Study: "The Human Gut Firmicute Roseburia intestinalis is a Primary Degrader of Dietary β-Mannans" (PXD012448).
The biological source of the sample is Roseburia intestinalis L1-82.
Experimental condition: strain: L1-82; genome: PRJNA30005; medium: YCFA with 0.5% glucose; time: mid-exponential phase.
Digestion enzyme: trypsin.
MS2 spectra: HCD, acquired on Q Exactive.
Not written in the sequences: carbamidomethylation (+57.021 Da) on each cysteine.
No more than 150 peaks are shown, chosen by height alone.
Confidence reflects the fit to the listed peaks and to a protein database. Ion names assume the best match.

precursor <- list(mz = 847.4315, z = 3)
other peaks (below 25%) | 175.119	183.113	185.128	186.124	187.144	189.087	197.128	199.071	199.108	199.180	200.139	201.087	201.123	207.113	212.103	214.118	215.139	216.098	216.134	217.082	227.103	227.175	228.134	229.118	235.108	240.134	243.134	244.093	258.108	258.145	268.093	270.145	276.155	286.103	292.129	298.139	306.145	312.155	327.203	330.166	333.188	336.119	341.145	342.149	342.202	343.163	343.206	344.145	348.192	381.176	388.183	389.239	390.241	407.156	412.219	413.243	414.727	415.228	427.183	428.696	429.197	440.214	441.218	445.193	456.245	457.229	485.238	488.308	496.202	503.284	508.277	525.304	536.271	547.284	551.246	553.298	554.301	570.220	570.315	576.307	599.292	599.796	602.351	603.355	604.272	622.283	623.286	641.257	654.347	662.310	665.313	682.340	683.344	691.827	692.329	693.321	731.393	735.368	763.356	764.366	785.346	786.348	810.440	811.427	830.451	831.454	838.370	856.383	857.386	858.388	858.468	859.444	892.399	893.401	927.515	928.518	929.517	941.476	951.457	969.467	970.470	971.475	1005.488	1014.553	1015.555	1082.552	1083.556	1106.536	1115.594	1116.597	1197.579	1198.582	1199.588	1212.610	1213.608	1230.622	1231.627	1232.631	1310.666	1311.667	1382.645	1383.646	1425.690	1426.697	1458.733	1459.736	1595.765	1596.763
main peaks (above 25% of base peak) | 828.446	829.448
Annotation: 276.155 y2 +EK, 389.239 y3 +L, 488.308 y4 +V, 602.351 y5 +N, 731.393 y6 +E, 828.446 y7 +P, 414.727 y7(2+), 927.515 y8 +V, 1014.553 y9 +S, 1115.594 y10 +T, 1230.622 y11 +D, 1458.733 y13 +DL, 216.134 b2 +SK, 388.183 b4 +GD, 551.246 b5 +Y, 622.283 b6 +A, 785.346 b7 +Y, 856.383 b8 +A, 428.696 b8(2+), 969.467 b9 +L, 485.238 b9(2+), 1082.552 b10 +L, 1197.579 b11 +D, 599.292 b11(2+), 1310.666 b12 +L, 1425.690 b13 +D, 258.145 y2-18, 810.440 y7-18, 811.427 y7-17, 1212.610 y11-18, 199.108 b2-17, 604.272 b6-18, 838.370 b8-18, 951.457 b9-18, 1595.765 b15-18, 941.476 a9, 185.128 internal AL, 186.124 internal KG, 189.087 internal TS, 197.128 internal VP, 199.071 internal DT-18, 199.180 internal LL-28, 201.123 internal LD-28, 207.113 internal YA-28, 214.118 internal NV, 215.139 internal LE-28, 216.098 internal EN-28, 217.082 internal DT, 227.103 internal PE, 227.175 internal LL, 229.118 internal LD, 235.108 internal YA, 243.134 internal LE, 244.093 internal EN, 306.145 internal AYA, 312.155 internal LDT-18, 327.203 internal NVL, 330.166 internal LDT, 336.119 internal GDY, 341.145 internal PEN, 342.202 internal LLD, 343.163 internal ENV, 344.145 internal DLD, 348.192 internal YAL, 407.156 internal GDYA, 440.214 internal VPEN, 445.193 internal DLDT, 456.245 internal ENVL, 457.229 internal LDLD, 553.298 internal PENVL, 682.340 internal PENVLE, 342.149 internal PEN+i, 343.206 internal LLD+i, 390.241 y3+i, 415.228 y7(2+)+i, 429.197 b8(2+)+i, 441.218 internal VPEN+i, 554.301 internal PENVL+i, 599.796 b11(2+)+i, 603.355 y5+i, 623.286 b6+i, 683.344 internal PENVLE+i, 786.348 b7+i, 829.448 y7+i, 830.451 y7+2i, 831.454 y7+3i, 857.386 b8+i, 858.388 b8+2i, 928.518 y8+i, 929.517 y8+2i, 970.470 b9+i, 971.475 b9+2i, 1015.555 y9+i, 1083.556 b10+i, 1116.597 y10+i, 1198.582 b11+i, 1199.588 b11+2i, 1213.608 y11-18+i, 1231.627 y11+i, 1232.631 y11+2i, 1311.667 b12+i, 1426.697 b13+i, 1459.736 y13+i, 1596.763 b15-18+i
Candidate: SKGDYAYALLDLDTSVPENVLEK (0.99)
Mods: none | Explained intensity: 85% | Bonds covered: 19 of 22 | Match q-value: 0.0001 | Measured neutral mass: 2539.273 Da | Residues the ladder does not order: S1-K2, G3-D4, E22-K23